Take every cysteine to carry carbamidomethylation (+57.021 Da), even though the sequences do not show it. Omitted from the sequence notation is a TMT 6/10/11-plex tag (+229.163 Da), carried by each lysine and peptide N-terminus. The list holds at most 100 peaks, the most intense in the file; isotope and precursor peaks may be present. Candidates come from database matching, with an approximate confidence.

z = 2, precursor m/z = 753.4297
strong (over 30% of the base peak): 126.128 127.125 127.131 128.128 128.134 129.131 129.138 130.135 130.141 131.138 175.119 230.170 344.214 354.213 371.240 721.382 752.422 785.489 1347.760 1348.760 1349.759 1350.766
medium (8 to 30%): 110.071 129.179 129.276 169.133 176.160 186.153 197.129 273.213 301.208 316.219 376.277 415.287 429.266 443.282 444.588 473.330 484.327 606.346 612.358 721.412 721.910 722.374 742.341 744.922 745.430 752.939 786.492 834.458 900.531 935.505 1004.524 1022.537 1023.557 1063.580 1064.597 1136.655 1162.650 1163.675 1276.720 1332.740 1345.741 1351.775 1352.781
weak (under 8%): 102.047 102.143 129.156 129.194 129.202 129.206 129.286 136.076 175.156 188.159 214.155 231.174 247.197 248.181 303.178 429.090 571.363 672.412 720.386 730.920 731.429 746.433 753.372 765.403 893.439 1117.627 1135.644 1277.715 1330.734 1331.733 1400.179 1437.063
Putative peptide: NVYDLTSIPVR - 99%
Modifications: only the fixed ones
Explained intensity: 65%
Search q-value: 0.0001
Taxon: Rattus norvegicus
Fragment ions:
mz,ion
126.13,reporter
127.13,reporter
127.13,reporter
128.13,reporter
128.13,reporter
129.13,reporter
129.14,reporter
130.14,reporter
130.14,reporter
131.14,reporter
136.08,immonium Y
169.13,int PV-CO
175.12,y1
197.13,int PV
230.17,intact tag
231.17,intact tag M+1
316.22,a1
344.21,b1
354.21,y3-NH3
371.24,y3
415.29,a2
443.28,b2
484.33,y4
571.36,y5
606.35,b3
672.41,y6
744.92,p-NH3++
745.43,p-NH3++ M+1
785.49,y7
786.49,y7 M+1
834.46,b5
935.51,b6
1004.52,b7-H2O
1022.54,b7
1063.58,y9
1162.65,y10

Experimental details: Species of origin: Rattus norvegicus. Proteolysis: trypsin. Instrument of acquisition: LTQ Orbitrap Elite.